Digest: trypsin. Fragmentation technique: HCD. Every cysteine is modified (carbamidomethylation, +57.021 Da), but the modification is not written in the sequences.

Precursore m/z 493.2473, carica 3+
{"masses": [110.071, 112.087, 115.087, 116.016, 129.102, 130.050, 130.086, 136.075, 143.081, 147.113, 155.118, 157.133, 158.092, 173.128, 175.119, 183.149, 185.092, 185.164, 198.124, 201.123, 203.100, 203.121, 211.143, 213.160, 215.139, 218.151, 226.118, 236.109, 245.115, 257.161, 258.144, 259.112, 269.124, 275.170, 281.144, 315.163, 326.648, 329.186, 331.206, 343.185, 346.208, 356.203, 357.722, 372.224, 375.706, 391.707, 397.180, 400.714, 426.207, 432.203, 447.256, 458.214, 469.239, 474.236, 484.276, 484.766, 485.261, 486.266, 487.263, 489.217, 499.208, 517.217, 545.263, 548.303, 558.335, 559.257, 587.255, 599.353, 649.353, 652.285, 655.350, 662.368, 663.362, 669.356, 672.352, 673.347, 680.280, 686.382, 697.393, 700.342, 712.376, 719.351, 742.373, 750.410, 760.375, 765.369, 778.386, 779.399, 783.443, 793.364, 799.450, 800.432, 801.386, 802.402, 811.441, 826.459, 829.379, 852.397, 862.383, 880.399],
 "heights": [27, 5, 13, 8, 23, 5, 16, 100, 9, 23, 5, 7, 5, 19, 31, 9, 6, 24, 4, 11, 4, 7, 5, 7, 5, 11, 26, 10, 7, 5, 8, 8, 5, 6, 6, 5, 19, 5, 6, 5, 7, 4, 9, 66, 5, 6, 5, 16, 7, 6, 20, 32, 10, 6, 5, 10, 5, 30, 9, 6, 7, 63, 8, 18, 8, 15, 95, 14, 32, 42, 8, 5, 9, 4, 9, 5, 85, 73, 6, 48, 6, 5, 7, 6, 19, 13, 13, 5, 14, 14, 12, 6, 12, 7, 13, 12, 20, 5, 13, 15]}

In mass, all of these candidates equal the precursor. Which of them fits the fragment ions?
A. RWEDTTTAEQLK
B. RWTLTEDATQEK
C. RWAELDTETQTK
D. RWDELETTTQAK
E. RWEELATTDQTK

Candidate D: RWDELETTTQAK. Tally of matched b and y ions: 3 for A, 2 for B, 2 for C, 12 for D and 2 for E.

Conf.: 0.99
Peak annotations: 147.113 [y1]; 218.151 [y2]; 346.208 [y3]; 447.256 [y4]; 548.303 [y5]; 649.353 [y6]; 778.386 [y7]; 343.185 [b2]; 458.214 [b3]; 587.255 [b4]; 700.342 [b5]; 829.379 [b6]; 129.102 [y1-H2O]; 130.086 [y1-NH3]; 201.123 [y2-NH3]; 329.186 [y3-NH3]; 760.375 [y7-H2O]; 801.386 [a6]; 112.087 [Imm-R-NH3]